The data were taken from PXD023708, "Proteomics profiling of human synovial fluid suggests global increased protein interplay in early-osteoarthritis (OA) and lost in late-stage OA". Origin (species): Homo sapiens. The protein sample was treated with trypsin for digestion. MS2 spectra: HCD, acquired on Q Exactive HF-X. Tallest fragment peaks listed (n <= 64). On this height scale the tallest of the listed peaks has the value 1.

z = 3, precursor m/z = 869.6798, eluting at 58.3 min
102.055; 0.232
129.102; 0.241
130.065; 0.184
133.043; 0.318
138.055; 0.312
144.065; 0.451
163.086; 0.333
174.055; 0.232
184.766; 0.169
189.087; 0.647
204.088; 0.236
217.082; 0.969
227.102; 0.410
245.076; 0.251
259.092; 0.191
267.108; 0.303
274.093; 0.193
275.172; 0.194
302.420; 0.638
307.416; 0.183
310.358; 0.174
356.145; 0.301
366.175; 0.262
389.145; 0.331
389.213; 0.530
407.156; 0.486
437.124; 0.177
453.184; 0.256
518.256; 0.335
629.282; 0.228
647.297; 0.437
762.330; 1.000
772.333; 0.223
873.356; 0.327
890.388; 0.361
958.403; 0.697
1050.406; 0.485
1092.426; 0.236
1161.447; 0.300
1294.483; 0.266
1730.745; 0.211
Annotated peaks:
  275.172 y2
  389.213 y3
  518.256 y4
  647.297 y5
  762.330 y6
  890.388 y7
  1050.406 y8
  1294.483 y10
  217.082 b2
  407.156 b3
  772.333 b6
  958.403 b7
  129.102 y1-H2O
  629.282 y5-H2O
  873.356 y7-NH3
  1161.447 y9-H2O
  1092.426 y17-NH3^2+
  389.145 b3-H2O
  189.087 a2
  227.102 int(PE)
  245.076 int(ED)
  259.092 int(EE)
  267.108 int(EH)
  356.145 int(PEE)
  366.175 int(VEH)
  102.055 imm(E)
  133.043 imm(C(cam))
Suggested sequence: DTW[+3.9949]VEHWPEEDEC[+57.0215]QDEENQK
P(correct): 0.90
Could also be: none
Mods: oxidation to kynurenine on W3 and carbamidomethylation on C13; Precursor mass error: +1.4 ppm; Share of listed intensity explained: 74%; Cleavages seen: 12 of 19; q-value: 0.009; Organism: Homo sapiens; Stretches of unproven order: D1-T2, V4-H6, P8-E10, D11-E12, Q19-K20